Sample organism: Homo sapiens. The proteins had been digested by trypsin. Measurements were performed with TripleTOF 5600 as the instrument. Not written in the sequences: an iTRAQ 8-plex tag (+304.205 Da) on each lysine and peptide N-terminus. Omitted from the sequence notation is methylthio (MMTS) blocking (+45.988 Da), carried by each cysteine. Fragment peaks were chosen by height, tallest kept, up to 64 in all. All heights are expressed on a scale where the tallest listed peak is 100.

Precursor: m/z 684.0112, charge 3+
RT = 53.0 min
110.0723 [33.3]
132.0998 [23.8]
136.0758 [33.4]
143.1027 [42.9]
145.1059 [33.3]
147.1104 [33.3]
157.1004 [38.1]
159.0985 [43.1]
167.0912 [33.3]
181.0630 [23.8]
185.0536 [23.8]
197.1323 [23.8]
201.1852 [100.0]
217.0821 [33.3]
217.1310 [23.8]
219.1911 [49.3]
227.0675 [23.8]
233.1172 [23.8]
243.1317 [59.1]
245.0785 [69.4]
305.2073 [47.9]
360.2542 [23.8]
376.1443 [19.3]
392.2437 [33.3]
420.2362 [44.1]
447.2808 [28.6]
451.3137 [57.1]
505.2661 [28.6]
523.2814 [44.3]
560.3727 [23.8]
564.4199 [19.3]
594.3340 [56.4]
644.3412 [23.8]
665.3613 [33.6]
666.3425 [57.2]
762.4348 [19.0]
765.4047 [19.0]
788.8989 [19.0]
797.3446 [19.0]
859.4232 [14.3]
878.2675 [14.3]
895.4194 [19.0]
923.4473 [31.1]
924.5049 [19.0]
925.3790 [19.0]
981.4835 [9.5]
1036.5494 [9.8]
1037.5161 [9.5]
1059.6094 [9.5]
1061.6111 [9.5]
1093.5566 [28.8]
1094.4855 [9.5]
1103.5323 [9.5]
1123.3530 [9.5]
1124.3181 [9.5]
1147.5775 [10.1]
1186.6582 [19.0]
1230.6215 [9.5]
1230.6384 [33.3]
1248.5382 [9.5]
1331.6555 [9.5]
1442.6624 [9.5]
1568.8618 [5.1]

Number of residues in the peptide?
It has 17 residues.

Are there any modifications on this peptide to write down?
No, none to report.

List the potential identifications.
- SMAASGNLGHTPFVDEL - 0.99

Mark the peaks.
132.0998,y1 +L
392.2437,b1 +S
523.2814,b2 +M
594.3340,b3 +A
665.3613,b4 +A
923.4473,b7 +SGN
1036.5494,b8 +L
1093.5566,b9 +G
1230.6215,b10 +H
1331.6555,b11 +T
666.3425,b11^2+
243.1317,y2-18
505.2661,b2-18
110.0723,imm. H

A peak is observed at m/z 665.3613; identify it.
At m/z 665.3613 the ion is b4, which denotes the first 4 residues (SMAA), charge 1+.

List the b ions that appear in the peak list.
b1, b2, b3, b4, b7, b8, b9, b10 and b11.